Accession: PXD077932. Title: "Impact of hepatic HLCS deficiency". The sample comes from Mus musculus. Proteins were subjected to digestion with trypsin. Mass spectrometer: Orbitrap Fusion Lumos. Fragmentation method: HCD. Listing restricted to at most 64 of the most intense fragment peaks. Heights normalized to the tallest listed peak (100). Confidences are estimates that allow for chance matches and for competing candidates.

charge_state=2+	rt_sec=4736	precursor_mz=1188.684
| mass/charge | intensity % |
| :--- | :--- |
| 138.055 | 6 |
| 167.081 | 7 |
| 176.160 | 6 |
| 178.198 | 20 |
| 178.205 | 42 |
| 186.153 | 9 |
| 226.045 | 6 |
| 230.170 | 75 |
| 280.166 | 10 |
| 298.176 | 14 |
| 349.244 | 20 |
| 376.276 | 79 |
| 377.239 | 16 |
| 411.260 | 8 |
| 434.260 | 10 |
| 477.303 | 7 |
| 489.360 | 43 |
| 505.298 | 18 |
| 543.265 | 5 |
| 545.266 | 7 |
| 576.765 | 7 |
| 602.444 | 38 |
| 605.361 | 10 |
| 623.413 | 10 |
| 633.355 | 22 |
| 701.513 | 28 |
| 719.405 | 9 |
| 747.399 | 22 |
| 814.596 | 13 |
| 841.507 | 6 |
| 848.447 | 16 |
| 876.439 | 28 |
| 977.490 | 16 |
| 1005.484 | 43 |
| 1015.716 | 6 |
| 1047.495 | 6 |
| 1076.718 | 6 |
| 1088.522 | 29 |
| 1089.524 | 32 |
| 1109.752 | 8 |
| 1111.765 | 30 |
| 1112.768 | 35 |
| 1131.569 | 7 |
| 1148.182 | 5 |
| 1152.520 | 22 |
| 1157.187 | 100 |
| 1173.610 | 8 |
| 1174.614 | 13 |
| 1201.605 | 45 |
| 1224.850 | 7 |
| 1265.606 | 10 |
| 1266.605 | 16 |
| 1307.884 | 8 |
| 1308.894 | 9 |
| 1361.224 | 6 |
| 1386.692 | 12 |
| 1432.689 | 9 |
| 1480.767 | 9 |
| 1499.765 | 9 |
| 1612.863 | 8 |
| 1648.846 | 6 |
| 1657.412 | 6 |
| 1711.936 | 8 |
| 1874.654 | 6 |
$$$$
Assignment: (+229.16)-FGAQNEEM(+15.99)LPSILVLLK(+229.16) (99%)
PTMs: a TMT 6/10/11-plex tag on the N-terminus, oxidation on M8 and a TMT 6/10/11-plex tag on K17
Elemental formula: C103[13C]8H184N22[15N]2O30S
Organism: Mus musculus
Neutral mass: 2375.353 Da
Residues whose order the peaks leave open: P10-I12
Fragment assignments: y1 +K(+229.16) at 376.276 | y2 +L at 489.360 | y3 +L at 602.444 | y4 +V at 701.513 | y5 +L at 814.596 | y8 +PSI at 1111.765 | y9 +L at 1224.850 | b1 +(+229.16)-F at 377.239 | b2 +G at 434.260 | b3 +A at 505.298 | b4 +Q at 633.355 | b5 +N at 747.399 | b6 +E at 876.439 | b7 +E at 1005.484 | b8 +M(+15.99) at 1152.520 | b9 +L at 1265.606 | y10-CH4SO at 1307.884 | b8-CH4SO at 1088.522 | b9-CH4SO at 1201.605 | a1 at 349.244 | a3 at 477.303 | a4 at 605.361 | a5 at 719.405 | a6 at 848.447 | a7 at 977.490 | int(LPS-H2O) at 280.166 | int(LPS) at 298.176 | int(LPSI) at 411.260 | int(PSILVL) at 623.413 | cleaved tag at 230.170 | b8-CH4SO isotope at 1089.524 | y8 isotope at 1112.768 | y10-CH4SO isotope at 1308.894